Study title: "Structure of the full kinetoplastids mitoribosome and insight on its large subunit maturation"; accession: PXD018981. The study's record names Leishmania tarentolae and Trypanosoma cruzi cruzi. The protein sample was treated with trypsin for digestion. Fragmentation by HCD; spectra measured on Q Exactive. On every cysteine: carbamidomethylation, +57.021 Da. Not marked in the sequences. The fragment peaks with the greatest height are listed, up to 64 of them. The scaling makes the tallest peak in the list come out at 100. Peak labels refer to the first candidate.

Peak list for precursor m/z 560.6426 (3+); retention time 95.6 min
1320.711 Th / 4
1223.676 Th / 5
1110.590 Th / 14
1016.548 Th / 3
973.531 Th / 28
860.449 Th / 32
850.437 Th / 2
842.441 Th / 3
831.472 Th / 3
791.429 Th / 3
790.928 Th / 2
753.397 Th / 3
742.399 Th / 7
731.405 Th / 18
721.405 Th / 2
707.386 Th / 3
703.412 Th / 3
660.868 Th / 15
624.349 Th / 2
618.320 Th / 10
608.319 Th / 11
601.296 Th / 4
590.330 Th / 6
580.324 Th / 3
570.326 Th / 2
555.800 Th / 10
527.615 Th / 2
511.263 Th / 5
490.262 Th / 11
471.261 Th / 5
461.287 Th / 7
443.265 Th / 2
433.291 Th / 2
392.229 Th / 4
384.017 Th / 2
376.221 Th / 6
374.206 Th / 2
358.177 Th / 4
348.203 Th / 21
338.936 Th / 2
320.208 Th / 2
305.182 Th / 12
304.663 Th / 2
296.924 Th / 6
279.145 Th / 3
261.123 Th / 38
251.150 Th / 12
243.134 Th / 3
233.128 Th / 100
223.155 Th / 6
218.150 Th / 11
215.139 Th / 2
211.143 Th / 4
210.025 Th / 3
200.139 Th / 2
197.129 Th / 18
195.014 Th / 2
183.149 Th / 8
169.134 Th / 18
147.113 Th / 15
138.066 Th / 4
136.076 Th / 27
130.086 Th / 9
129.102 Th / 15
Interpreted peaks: 147.113 y1, 218.150 y2, 305.182 y3, 376.221 y4, 490.262 y5, 618.320 y6, 731.405 y7, 860.449 y8, 973.531 y9, 1110.590 y10, 555.800 y10(2+), 1223.676 y11, 660.868 y12(2+), 742.399 y13(2+), 790.928 y14(2+), 197.129 b2, 570.326 b5, 707.386 b6, 129.102 y1-H2O, 130.086 y1-NH3, 200.139 y2-H2O, 601.296 y6-NH3, 842.441 y8-H2O, 169.134 a2, 183.149 int. PL-CO, 211.143 int. PL, 215.139 int. IE-CO, 223.155 int. LH-CO, 233.128 int. PY-CO, 243.134 int. IE, 251.150 int. LH, 261.123 int. PY, 348.203 int. PLH, 358.177 int. PYP, 374.206 int. YPL, 461.287 int. PLHI, 471.261 int. PYPL, 511.263 int. YPLH, 590.330 int. PLHIE, 608.319 int. PYPLH, 703.412 int. PLHIEL, 721.405 int. PYPLHI, 136.076 imm. Y, 791.429 y14(2+) 13C
Likeliest peptide: VPYPLHIELQNASAK
Conf.: secure, 99%
Modified residues: none
Formula: C77H122N20O22
Calculated mass: 1678.9043 Da
Bond coverage: 14 of 14
Measured neutral mass: 1678.906 Da
Residues whose order the peaks leave open: none